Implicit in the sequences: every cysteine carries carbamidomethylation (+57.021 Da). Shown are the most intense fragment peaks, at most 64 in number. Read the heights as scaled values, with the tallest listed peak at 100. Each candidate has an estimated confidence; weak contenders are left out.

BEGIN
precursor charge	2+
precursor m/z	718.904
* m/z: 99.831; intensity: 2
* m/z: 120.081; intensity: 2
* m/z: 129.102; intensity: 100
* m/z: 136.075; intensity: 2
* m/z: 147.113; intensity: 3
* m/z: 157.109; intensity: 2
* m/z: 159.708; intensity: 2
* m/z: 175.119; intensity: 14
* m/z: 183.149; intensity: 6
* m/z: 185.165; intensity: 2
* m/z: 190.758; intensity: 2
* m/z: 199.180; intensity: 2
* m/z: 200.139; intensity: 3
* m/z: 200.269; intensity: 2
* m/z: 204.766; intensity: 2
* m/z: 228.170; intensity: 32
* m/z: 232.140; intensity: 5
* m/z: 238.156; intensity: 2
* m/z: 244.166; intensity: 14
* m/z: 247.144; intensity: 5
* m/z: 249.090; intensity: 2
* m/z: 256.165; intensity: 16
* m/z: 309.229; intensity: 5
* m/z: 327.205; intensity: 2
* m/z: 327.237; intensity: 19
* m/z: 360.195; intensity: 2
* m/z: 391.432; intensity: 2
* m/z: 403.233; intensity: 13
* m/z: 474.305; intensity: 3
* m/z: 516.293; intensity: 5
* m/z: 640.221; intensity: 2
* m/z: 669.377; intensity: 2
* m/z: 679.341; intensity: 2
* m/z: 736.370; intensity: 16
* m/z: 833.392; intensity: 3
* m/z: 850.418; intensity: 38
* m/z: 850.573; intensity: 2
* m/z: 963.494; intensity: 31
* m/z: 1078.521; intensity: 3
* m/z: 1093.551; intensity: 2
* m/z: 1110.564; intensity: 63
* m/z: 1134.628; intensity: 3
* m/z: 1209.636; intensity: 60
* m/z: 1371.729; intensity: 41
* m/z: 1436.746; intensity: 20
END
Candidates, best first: {"VKVFINGYGNIGR": "firm, 99%"}
Modified residues: none | Chemical formula: C66H105N19O17 | Intensity explained: 56% | Cleavages seen: 10 of 12 | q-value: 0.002 | Source protein: Putative glyceraldehyde-3-phosphate dehydrogenase, phosphorylating (gap, A0A060HNE8) | Organism: Nitrososphaera viennensis | Termini: one end was not made by the enzyme | Order not shown by the fragments: G9-I11
Fragment matches: 120.081 = imm F; 136.075 = imm Y; 157.109 = y1-18; 175.119 = y1; 228.170 = b2; 232.140 = y2; 247.144 = internal VF; 309.229 = b3-18; 327.237 = b3; 474.305 = b4; 516.293 = y5; 669.377 = y12(2+); 679.341 = y6; 736.370 = y7; 833.392 = y8-17; 850.418 = y8; 963.494 = y9; 1093.551 = y10-17; 1110.564 = y10; 1209.636 = y11

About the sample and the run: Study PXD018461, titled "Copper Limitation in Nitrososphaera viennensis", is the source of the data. Sample species: Nitrososphaera viennensis EN76. Sample details: strain: EN76; material: cells; treatment: copper limitation (TETA chelator); time: 13 days; extract: TRIzol protein extract. Enzyme: trypsin. The peptides were measured on Q Exactive Plus. Fragment peaks have been charge-reduced to 1+ wherever their charge could be determined.